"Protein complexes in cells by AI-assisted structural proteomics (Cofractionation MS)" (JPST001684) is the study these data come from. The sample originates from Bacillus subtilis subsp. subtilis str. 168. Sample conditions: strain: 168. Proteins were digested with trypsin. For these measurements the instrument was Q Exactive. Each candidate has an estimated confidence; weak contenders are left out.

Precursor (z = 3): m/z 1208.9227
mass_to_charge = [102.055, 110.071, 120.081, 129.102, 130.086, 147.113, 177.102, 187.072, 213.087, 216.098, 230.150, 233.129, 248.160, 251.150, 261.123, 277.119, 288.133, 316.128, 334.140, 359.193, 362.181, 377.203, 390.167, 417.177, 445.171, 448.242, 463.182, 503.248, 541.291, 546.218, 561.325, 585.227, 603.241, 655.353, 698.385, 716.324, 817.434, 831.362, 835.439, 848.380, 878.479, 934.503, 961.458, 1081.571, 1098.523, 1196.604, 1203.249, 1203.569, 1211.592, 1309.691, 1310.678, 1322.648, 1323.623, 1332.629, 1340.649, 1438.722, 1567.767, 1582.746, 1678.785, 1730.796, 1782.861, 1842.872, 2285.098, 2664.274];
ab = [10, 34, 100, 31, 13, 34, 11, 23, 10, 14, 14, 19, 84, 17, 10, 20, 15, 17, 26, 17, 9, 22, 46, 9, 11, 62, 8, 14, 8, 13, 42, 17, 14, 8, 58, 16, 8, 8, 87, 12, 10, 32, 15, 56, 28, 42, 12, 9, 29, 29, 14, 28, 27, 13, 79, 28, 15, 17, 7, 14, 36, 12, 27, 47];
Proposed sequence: EGFETGLNIHLEPYELSQEELDFVHHLAETK (firm)
Modified residues: none
Calculated monoisotopic mass: 3623.7420 Da
Precursor mass error: +1.2 ppm
Share of listed intensity explained: 94%
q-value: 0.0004
Protein match: Octanoyltransferase LipM (lipM, P54511)
Position in protein: 238-268
Taxon: Bacillus subtilis
Order taken from the database: E1-G2, T5-N8, P13-L16, S17-Q18
Labelled peaks: a1 = 102.055; Imm-H = 110.071; Imm-F = 120.081; y1-H2O = 129.102; y1-NH3 = 130.086; y1 = 147.113; b2 = 187.072; SQ internal = 216.098; y2-H2O = 230.150; PY-CO internal = 233.129; y2 = 248.160; IH internal = 251.150; PY internal = 261.123; FE internal = 277.119; b3-H2O = 316.128; b3 = 334.140; y3-H2O = 359.193; y3 = 377.203; EPY internal = 390.167; b4-H2O = 445.171; y4 = 448.242; b4 = 463.182; LEPY internal = 503.248; y9(2+) = 541.291; b5-H2O = 546.218; y5 = 561.325; b6-H2O = 603.241; y11(2+) = 655.353; y6 = 698.385; b7-H2O = 716.324; y7-H2O = 817.434; b8-NH3 = 831.362; y7 = 835.439; b8 = 848.380; y8 = 934.503; b9 = 961.458; y9 = 1081.571; b10 = 1098.523; y10 = 1196.604; p-NH3(3+) = 1203.249; b11 = 1211.592; y11 = 1309.691; b12-H2O = 1322.648; b12-NH3 = 1323.623; y22(2+) = 1332.629; b12 = 1340.649; y12 = 1438.722; y13 = 1567.767; b14-H2O = 1582.746; y14-NH3 = 1678.785; b30-H2O(2+) = 1730.796; y15 = 1782.861; b16 = 1842.872; y19 = 2285.098; y22 = 2664.274